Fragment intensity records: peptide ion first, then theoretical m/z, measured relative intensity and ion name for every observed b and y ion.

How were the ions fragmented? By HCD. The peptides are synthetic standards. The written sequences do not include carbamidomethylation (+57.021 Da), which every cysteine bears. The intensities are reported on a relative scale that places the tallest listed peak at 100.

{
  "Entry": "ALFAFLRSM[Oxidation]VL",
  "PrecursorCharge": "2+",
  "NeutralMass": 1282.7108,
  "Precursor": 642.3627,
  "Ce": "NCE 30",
  "masses": [132.102, 185.128, 231.170, 332.197, 403.234, 441.249, 453.763, 527.281, 550.302, 621.339, 734.423, 819.488, 881.491, 952.528, 1053.555, 1099.597, 1152.623],
  "heights": [8, 82, 17, 80, 28, 5, 4, 5, 10, 35, 58, 13, 100, 88, 22, 60, 4],
  "label": ["y1", "b2", "y2", "b3", "b4", "y7^2+", "b8^2+", "b9^2+", "b5", "y5", "y6", "b7", "y7", "y8", "b9", "y9", "b10"]
}

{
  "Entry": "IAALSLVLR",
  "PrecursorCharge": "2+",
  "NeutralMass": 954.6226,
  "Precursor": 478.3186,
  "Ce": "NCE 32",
  "masses": [175.119, 185.128, 256.166, 288.203, 369.250, 387.271, 500.355, 587.388, 700.472, 771.509, 842.546],
  "heights": [12, 52, 33, 3, 2, 8, 11, 61, 30, 100, 52],
  "label": ["y1", "b2", "b3", "y2", "b4", "y3", "y4", "y5", "y6", "y7", "y8"]
}

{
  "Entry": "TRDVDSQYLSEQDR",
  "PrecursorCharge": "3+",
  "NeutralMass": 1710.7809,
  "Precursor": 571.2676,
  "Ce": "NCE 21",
  "masses": [175.119, 290.146, 317.643, 337.659, 374.185, 401.688, 418.204, 455.717, 472.251, 483.220, 539.762, 547.247, 583.278, 587.278, 634.279, 674.310, 747.363, 802.369, 910.427, 965.432, 1078.516],
  "heights": [1, 3, 6, 4, 17, 12, 9, 10, 1, 34, 15, 18, 7, 8, 100, 5, 38, 44, 20, 39, 4],
  "label": ["y1", "y2", "y5^2+", "b6^2+", "y6^2+", "b7^2+", "y3", "y7^2+", "b4", "b8^2+", "b9^2+", "y4", "b10^2+", "b5", "y5", "b6", "y6", "b7", "y7", "b8", "b9"]
}

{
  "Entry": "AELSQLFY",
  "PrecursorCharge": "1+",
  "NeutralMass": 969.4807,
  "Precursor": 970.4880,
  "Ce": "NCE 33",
  "masses": [182.081, 201.087, 314.171, 329.150, 401.203, 529.262, 642.346],
  "heights": [9, 100, 100, 21, 24, 48, 57],
  "label": ["y1", "b2", "b3", "y2", "b4", "b5", "b6"]
}

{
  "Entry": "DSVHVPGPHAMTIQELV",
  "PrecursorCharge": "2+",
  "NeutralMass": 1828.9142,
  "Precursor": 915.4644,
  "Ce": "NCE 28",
  "masses": [118.086, 231.170, 360.213, 439.194, 463.728, 488.271, 499.246, 538.262, 564.766, 615.290, 635.315, 671.832, 692.336, 735.862, 764.901, 800.383, 856.925, 904.481, 926.448, 997.485, 1128.526, 1138.593, 1195.614, 1229.573, 1292.667, 1342.657, 1391.735],
  "heights": [4, 6, 2, 52, 2, 6, 2, 65, 3, 16, 2, 8, 5, 37, 4, 100, 51, 2, 5, 7, 6, 2, 2, 2, 27, 8, 2],
  "label": ["y1", "y2", "y3", "b4", "b9^2+", "y4", "b10^2+", "b5", "b11^2+", "b12^2+", "b6", "b13^2+", "b7", "b14^2+", "y14^2+", "b15^2+", "b16^2+", "y8", "b9", "b10", "b11", "y10", "y11", "b12", "y12", "b13", "y13"]
}

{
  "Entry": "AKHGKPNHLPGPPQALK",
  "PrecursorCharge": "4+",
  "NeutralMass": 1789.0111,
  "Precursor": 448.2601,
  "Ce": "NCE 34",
  "masses": [147.113, 200.139, 260.197, 261.661, 278.676, 290.828, 327.203, 328.523, 331.234, 337.198, 360.874, 379.881, 404.240, 412.232, 435.738, 459.293, 492.280, 522.315, 540.807, 556.345, 569.317, 617.844, 619.367, 653.398, 710.420, 730.399, 733.410, 807.472, 870.469, 983.553],
  "heights": [15, 16, 7, 1, 4, 2, 19, 5, 23, 6, 2, 8, 11, 3, 20, 9, 63, 5, 2, 100, 82, 1, 3, 18, 14, 1, 1, 17, 3, 3],
  "label": ["y1", "b2", "y2", "b5^2+", "y5^2+", "b8^3+", "y6^2+", "b9^3+", "y3", "b3", "b10^3+", "b11^3+", "y8^2+", "b12^3+", "b8^2+", "y4", "b9^2+", "b5", "b10^2+", "y5", "b11^2+", "b12^2+", "b6", "y6", "y7", "b14^2+", "b7", "y8", "b8", "b9"]
}

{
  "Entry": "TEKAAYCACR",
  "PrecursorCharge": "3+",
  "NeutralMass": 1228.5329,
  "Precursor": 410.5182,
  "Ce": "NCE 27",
  "masses": [175.119, 203.597, 231.098, 283.612, 332.669, 335.150, 359.193, 365.144, 406.187, 430.230, 500.229, 501.267, 564.750, 566.217, 664.330, 729.281, 800.318, 871.355],
  "heights": [10, 2, 9, 14, 3, 32, 2, 5, 100, 7, 32, 22, 11, 85, 16, 15, 13, 20],
  "label": ["y1", "y3^2+", "b2", "y4^2+", "b6^2+", "y2", "b3", "y5^2+", "y3", "b4", "y8^2+", "b5", "y9^2+", "y4", "b6", "y5", "y6", "y7"]
}

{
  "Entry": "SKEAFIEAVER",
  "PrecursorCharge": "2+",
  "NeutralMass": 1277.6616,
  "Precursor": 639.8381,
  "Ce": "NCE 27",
  "masses": [175.119, 216.134, 304.162, 345.177, 403.230, 416.214, 474.267, 563.282, 596.322, 603.310, 676.366, 716.394, 805.409, 863.462, 934.499, 1063.542],
  "heights": [11, 69, 6, 36, 6, 25, 19, 19, 19, 44, 14, 56, 6, 61, 69, 100],
  "label": ["y1", "b2", "y2", "b3", "y3", "b4", "y4", "b5", "y10^2+", "y5", "b6", "y6", "b7", "y7", "y8", "y9"]
}

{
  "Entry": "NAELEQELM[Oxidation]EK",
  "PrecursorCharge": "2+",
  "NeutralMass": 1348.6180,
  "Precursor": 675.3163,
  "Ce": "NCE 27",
  "masses": [147.113, 186.087, 276.155, 315.130, 397.192, 423.191, 428.214, 461.713, 518.255, 536.275, 557.257, 582.776, 618.295, 665.317, 685.315, 793.376, 814.358, 922.419, 927.442, 1035.503, 1164.545, 1235.582],
  "heights": [6, 100, 12, 89, 1, 29, 19, 2, 6, 23, 8, 4, 4, 24, 2, 36, 3, 62, 2, 56, 33, 1],
  "label": ["y1", "b2", "y2", "b3", "y6^2+", "y3", "b4", "y7^2+", "y8^2+", "y4", "b5", "y9^2+", "y10^2+", "y5", "b6", "y6", "b7", "y7", "b8", "y8", "y9", "y10"]
}

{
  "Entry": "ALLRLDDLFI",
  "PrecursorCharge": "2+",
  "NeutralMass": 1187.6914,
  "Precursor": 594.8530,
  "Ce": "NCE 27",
  "masses": [132.102, 185.128, 279.170, 399.229, 454.314, 455.771, 567.398, 682.425, 797.452, 891.493, 910.536, 1004.578, 1057.604],
  "heights": [17, 2, 26, 3, 2, 3, 1, 4, 40, 1, 100, 3, 42],
  "label": ["y1", "b2", "y2", "b7^2+", "b4", "b8^2+", "b5", "b6", "b7", "y7", "b8", "y8", "b9"]
}

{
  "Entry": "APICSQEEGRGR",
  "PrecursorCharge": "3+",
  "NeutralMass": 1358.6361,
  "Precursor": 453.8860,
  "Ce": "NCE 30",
  "masses": [169.097, 223.135, 232.140, 287.656, 416.207, 445.263, 459.723, 539.738, 574.306, 596.280, 644.807],
  "heights": [8, 4, 1, 3, 2, 2, 17, 100, 2, 73, 19],
  "label": ["b2", "y4^2+", "y2", "y5^2+", "y7^2+", "y4", "y8^2+", "y9^2+", "y5", "y10^2+", "y11^2+"]
}

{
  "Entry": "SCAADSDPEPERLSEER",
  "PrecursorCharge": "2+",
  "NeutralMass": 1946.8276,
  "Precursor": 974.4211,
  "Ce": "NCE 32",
  "masses": [175.119, 248.070, 304.162, 319.107, 390.144, 508.262, 621.310, 633.320, 707.230, 722.339, 1015.517, 1241.612, 1644.681],
  "heights": [4, 1, 7, 2, 1, 6, 100, 1, 2, 10, 2, 3, 2],
  "label": ["y1", "b2", "y2", "b3", "b4", "y8^2+", "y10^2+", "y5", "b7", "y12^2+", "y8", "y10", "b15"]
}

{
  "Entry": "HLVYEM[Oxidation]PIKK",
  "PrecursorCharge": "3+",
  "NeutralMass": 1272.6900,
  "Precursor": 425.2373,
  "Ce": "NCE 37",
  "masses": [147.113, 243.176, 251.150, 275.208, 350.219, 388.292, 485.345, 513.282, 632.380, 642.325, 761.423, 789.360, 924.486],
  "heights": [25, 8, 100, 51, 60, 11, 36, 48, 5, 30, 2, 2, 2],
  "label": ["y1", "y4^2+", "b2", "y2", "b3", "y3", "y4", "b4", "y5", "b5", "y6", "b6", "y7"]
}

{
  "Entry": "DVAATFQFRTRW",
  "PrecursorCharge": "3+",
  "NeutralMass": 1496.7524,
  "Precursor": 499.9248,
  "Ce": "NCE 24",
  "masses": [215.103, 286.140, 520.775, 571.299, 606.817, 642.336],
  "heights": [12, 3, 2, 9, 21, 100],
  "label": ["b2", "b3", "y7^2+", "y8^2+", "y9^2+", "y10^2+"]
}